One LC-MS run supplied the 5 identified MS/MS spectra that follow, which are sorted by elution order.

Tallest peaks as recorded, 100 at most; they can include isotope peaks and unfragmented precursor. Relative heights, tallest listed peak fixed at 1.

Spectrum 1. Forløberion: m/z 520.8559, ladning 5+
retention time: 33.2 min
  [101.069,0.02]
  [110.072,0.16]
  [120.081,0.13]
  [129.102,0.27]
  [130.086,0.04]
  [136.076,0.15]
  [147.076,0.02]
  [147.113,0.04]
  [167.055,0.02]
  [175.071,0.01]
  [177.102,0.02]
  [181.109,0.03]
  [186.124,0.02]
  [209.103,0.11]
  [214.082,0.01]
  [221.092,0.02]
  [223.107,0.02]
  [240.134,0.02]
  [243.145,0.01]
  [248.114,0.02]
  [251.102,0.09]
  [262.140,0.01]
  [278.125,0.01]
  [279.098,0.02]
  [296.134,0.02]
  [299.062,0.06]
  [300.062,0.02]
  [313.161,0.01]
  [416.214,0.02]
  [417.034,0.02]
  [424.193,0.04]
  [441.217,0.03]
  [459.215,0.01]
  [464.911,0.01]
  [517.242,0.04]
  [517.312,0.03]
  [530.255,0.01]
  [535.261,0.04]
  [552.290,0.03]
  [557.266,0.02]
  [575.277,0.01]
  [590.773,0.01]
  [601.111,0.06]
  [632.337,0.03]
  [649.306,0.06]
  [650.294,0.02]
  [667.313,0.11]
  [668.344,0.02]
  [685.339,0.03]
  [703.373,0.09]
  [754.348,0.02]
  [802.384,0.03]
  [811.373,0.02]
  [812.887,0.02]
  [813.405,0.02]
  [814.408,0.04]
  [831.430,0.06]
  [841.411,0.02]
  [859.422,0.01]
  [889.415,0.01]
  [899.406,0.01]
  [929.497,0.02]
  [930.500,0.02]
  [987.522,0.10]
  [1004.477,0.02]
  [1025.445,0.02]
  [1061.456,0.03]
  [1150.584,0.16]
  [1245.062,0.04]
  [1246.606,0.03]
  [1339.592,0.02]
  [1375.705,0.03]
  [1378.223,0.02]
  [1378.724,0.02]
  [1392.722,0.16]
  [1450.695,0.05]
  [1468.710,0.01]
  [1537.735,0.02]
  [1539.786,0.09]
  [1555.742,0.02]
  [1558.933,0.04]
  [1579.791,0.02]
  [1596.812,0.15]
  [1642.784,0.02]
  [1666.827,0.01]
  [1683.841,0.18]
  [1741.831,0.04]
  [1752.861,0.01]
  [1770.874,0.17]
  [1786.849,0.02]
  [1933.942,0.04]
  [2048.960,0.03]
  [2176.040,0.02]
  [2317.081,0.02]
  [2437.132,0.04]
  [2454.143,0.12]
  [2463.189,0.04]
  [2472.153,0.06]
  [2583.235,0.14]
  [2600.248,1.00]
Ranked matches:
1. HASQKDYSSGFGGKYGVQADRVDK (high, 99%)
Modifications: none; Molecular formula: C112H170N34O38; Protein's organism: Mus musculus
Fragment matches: 147.11 y1, 262.14 y2, 181.11 y3²⁺, 517.31 y4, 632.34 y5, 703.37 y6, 831.43 y7, 416.21 y7²⁺, 987.52 y9, 1150.58 y10, 1392.72 y13, 464.91 y13³⁺, 1539.79 y14, 1596.81 y15, 1683.84 y16, 1770.87 y17, 1933.94 y18, 2048.96 y19, 2463.19 y23, 209.10 b2, 296.13 b3, 424.19 b4, 552.29 b5, 667.31 b6, 223.11 b6³⁺, 459.22 b8²⁺, 1061.46 b10, 2454.14 b23, 129.10 y1-H2O, 130.09 y1-NH3, 814.41 y7-NH3, 1375.71 y13-NH3, 1579.79 y15-NH3, 1666.83 y16-NH3, 1752.86 y17-H2O, 278.13 b3-H2O, 535.26 b5-NH3, 649.31 b6-H2O, 650.29 b6-NH3, 899.41 b8-H2O, 2437.13 b23-NH3, 2600.25 p, 147.08 SS-CO internal, 175.07 SS internal, 186.12 GK internal, 221.09 YG internal, 243.15 GGK internal, 251.10 YS internal, 279.10 DY internal, 110.07 Imm-H, 120.08 Imm-F, 136.08 Imm-Y

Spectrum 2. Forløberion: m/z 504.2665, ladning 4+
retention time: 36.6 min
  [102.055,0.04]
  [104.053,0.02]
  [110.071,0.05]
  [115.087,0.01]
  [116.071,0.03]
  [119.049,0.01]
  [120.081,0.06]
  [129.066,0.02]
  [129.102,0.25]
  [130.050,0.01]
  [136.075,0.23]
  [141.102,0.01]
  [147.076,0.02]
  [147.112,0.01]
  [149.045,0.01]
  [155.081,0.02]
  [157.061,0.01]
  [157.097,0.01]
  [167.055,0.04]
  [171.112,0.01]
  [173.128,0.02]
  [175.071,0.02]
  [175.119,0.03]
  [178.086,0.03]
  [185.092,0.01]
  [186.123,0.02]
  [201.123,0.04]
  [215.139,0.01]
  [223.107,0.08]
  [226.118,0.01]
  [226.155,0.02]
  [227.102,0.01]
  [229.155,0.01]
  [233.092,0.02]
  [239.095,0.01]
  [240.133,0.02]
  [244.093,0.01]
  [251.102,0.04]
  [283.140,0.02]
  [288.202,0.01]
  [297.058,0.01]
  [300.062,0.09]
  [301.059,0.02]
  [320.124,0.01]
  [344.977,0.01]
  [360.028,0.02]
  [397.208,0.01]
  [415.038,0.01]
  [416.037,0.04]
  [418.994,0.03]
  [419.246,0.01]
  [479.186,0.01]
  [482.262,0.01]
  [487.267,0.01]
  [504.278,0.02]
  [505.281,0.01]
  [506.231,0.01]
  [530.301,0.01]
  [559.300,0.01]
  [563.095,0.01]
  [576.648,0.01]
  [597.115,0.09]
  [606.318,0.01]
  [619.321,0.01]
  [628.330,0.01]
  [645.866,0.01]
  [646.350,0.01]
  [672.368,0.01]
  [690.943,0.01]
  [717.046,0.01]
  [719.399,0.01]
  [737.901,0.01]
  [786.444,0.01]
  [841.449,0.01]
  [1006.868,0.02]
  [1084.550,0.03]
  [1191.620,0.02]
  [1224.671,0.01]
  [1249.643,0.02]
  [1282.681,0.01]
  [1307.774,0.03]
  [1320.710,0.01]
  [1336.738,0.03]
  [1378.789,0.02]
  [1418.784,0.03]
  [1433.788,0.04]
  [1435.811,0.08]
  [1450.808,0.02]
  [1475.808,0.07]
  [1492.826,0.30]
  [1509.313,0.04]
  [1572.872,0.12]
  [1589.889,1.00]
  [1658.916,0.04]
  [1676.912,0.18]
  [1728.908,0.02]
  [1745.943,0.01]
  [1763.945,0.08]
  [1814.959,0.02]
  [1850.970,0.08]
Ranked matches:
1. YSSSPGGAYVTRSSAVRLR (high, 99%)
Modifications: none; Molecular formula: C86H140N28O28; Protein's organism: Mus musculus
Fragment matches: 175.12 y1, 288.20 y2, 1378.79 y12, 1435.81 y13, 1492.83 y14, 1589.89 y15, 1676.91 y16, 1763.95 y17, 1850.97 y18, 251.10 b2, 645.87 y11-NH3²⁺, 1418.78 y13-NH3, 1475.81 y14-NH3, 1572.87 y15-NH3, 786.44 y15-H2O²⁺, 1658.92 y16-H2O, 1745.94 y17-H2O, 233.09 b2-H2O, 320.12 b3-H2O, 223.11 a2, 129.07 GA internal, 147.08 SS-CO internal, 155.08 PG internal, 157.06 SS-H2O internal, 157.10 SP-CO internal, 171.11 AV internal, 173.13 VT-CO internal, 175.07 SS internal, 185.09 SP internal, 201.12 VT internal, 283.14 PGGA internal, 136.08 Imm-Y

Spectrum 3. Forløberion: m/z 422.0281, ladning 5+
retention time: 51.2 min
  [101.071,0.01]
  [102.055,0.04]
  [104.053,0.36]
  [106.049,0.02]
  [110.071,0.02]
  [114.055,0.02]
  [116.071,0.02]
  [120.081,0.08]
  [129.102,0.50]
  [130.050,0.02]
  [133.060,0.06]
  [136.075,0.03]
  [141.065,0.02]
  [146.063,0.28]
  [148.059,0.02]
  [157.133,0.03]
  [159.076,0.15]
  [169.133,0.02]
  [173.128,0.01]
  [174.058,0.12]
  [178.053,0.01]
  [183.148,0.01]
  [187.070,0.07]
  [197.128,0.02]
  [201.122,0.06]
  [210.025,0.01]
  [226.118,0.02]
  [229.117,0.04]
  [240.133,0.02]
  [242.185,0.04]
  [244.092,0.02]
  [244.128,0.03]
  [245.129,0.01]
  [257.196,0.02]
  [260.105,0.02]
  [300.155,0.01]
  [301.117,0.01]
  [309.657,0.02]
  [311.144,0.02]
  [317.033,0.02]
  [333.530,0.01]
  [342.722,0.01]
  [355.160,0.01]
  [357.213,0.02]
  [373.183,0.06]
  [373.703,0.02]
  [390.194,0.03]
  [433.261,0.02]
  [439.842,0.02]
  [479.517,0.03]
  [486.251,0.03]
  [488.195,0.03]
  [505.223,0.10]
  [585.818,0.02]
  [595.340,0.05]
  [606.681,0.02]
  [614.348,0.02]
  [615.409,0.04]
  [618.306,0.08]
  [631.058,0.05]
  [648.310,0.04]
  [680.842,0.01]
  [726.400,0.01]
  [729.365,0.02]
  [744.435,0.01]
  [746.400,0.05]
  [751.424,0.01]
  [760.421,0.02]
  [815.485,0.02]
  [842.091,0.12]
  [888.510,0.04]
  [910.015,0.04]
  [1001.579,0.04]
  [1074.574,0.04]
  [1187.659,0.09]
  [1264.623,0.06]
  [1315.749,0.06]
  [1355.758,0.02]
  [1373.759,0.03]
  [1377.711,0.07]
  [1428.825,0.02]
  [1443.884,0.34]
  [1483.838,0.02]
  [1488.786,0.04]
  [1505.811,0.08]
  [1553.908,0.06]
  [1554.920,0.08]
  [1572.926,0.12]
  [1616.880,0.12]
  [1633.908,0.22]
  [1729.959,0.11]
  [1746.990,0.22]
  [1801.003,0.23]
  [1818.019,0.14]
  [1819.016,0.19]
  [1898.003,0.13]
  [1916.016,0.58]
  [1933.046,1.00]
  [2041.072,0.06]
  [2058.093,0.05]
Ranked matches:
1. [+42.0106]-MDAIKKKMQMLKLDKEN (high, 99%)
Modifications: acetylation on the N-terminus; Molecular formula: C90H160N24O27S3
Fragment matches: 133.06 y1, 390.19 y3, 505.22 y4, 618.31 y5, 309.66 y5²⁺, 746.40 y6, 373.70 y6²⁺, 1377.71 y11, 1505.81 y12, 1633.91 y13, 1746.99 y14, 1818.02 y15, 606.68 y15³⁺, 1933.05 y16, 174.06 b1, 1488.79 b12, 244.09 y2-H2O, 488.20 y4-NH3, 729.37 y6-NH3, 680.84 y11-NH3²⁺, 1616.88 y13-NH3, 1729.96 y14-NH3, 1801.00 y15-NH3, 1916.02 y16-NH3, 486.25 b8-NH3²⁺, 146.06 a1, 159.08 DA-CO internal, 187.07 DA internal, 201.12 LD-CO internal, 229.12 LD internal, 242.19 IK internal, 244.13 DK internal, 245.13 ML internal, 257.20 KK internal, 260.11 MQ internal, 300.16 DAI internal, 357.21 KLD internal, 101.07 Imm-Q, 102.06 Imm-E, 104.05 Imm-M, 1819.02 y15 iso1

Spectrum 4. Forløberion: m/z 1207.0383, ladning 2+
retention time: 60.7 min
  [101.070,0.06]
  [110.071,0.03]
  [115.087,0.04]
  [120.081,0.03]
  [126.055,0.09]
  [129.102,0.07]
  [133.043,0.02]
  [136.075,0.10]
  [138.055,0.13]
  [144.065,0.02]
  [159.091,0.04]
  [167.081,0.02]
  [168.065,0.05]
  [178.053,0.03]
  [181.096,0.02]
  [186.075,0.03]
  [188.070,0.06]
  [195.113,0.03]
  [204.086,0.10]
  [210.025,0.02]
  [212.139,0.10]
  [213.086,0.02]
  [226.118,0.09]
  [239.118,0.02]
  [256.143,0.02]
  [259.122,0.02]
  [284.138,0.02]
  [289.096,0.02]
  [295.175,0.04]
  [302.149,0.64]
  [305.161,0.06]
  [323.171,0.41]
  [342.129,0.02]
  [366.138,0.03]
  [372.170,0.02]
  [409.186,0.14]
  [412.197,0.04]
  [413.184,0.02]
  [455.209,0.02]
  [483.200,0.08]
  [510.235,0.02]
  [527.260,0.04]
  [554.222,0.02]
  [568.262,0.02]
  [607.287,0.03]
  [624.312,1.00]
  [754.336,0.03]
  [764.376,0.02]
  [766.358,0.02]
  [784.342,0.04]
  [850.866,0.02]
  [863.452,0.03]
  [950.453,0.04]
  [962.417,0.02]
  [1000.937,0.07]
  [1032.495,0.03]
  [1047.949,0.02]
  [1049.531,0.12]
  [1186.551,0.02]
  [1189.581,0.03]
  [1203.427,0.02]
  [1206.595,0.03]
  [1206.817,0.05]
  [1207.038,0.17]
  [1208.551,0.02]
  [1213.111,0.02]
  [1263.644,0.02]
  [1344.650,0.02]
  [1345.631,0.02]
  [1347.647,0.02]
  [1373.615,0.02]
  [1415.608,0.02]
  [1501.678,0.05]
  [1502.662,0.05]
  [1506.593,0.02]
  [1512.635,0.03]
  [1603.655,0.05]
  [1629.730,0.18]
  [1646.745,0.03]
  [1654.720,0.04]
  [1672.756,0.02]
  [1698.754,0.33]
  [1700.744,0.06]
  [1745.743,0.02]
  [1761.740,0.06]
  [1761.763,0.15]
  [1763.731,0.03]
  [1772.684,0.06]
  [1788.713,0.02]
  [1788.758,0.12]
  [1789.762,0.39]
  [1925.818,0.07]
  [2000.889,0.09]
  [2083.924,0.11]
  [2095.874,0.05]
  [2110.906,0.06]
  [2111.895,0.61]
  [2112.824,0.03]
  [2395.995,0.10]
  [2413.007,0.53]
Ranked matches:
1. WPGPC[+57.0215]RPVVC[+57.0215]YEQC[+57.0215]PPQPW (high, 99%)
Modifications: carbamidomethylation on C5, carbamidomethylation on C10 and carbamidomethylation on C14; Molecular formula: C109H153N29O28S3; Protein's organism: Mus musculus
Fragment matches: 302.15 y2, 527.26 y4, 624.31 y5, 784.34 y6, 284.14 b2, 754.34 b6, 950.45 b8, 1049.53 b9, 1501.68 b12, 1629.73 b13, 1789.76 b14, 2111.90 b17, 412.20 y3-H2O, 413.18 y3-NH3, 510.24 y4-NH3, 607.29 y5-NH3, 1032.50 b9-NH3, 1047.95 b17-NH3²⁺, 256.14 a2, 1761.76 a14, 2083.92 a17, 1207.04 p²⁺, 195.11 PP internal, 226.12 PQ internal, 289.10 QC[+57.0215] internal, 323.17 PPQ internal, 483.20 QC[+57.0215]PP internal, 568.26 PGPC[+57.0215]R internal, 101.07 Imm-Q, 133.04 Imm-C(cam), 136.08 Imm-Y, 159.09 Imm-W

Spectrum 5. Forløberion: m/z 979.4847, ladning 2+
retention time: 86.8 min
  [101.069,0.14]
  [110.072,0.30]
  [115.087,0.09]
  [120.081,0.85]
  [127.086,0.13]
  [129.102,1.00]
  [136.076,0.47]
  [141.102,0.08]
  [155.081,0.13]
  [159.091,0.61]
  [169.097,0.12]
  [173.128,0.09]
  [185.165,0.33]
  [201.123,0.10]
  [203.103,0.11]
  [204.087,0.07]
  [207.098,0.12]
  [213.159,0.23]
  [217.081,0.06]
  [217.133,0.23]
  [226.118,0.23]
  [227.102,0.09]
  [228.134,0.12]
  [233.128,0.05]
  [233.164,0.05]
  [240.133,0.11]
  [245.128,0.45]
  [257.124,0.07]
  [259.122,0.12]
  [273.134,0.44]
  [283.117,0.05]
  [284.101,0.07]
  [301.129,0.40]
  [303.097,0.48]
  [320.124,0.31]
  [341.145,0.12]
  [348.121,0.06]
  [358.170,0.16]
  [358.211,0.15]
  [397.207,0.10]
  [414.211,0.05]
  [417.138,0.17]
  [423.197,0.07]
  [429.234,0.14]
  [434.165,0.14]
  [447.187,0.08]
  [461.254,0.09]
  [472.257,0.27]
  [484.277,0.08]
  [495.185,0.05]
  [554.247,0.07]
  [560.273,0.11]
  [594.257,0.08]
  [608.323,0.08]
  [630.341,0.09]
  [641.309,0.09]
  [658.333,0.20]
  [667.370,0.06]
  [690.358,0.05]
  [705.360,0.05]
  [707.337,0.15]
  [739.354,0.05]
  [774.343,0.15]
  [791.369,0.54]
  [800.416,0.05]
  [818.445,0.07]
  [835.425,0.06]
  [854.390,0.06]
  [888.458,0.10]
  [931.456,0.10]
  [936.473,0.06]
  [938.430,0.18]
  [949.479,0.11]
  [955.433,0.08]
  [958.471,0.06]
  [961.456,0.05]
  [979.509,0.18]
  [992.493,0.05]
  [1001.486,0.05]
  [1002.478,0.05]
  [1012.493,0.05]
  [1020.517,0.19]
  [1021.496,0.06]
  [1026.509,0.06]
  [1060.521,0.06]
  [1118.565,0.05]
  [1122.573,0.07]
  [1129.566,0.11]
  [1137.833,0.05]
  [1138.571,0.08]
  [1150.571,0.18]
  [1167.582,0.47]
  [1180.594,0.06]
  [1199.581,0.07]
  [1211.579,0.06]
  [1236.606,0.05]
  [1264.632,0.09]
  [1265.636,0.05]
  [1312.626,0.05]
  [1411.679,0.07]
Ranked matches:
1. VITDMFKNAFPFINWD (fairly high, 90%)
Modifications: none; Molecular formula: C94H132N20O24S; Protein's organism: Mus musculus
Fragment matches: 320.12 y2, 434.17 y3, 791.37 y6, 938.43 y7, 213.16 b2, 429.23 b4, 560.27 b5, 707.34 b6, 835.43 b7, 949.48 b8, 1020.52 b9, 1167.58 b10, 1264.63 b11, 417.14 y3-NH3, 774.34 y6-NH3, 931.46 b8-H2O, 185.17 a2, 348.12 TDM internal, 358.21 PFI internal, 414.21 INW internal, 472.26 PFIN internal, 495.19 TDMF internal, 658.33 PFINW internal, 120.08 Imm-F, 159.09 Imm-W, 1265.64 b11 iso1

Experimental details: organism=Mus musculus. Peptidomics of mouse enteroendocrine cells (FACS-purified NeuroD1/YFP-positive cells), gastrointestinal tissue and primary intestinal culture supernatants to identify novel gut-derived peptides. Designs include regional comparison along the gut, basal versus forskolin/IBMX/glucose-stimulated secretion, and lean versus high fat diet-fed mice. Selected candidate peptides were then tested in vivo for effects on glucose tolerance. The peptides under study were measured in the absence of a protease digestion step. Acquired on Q Exactive.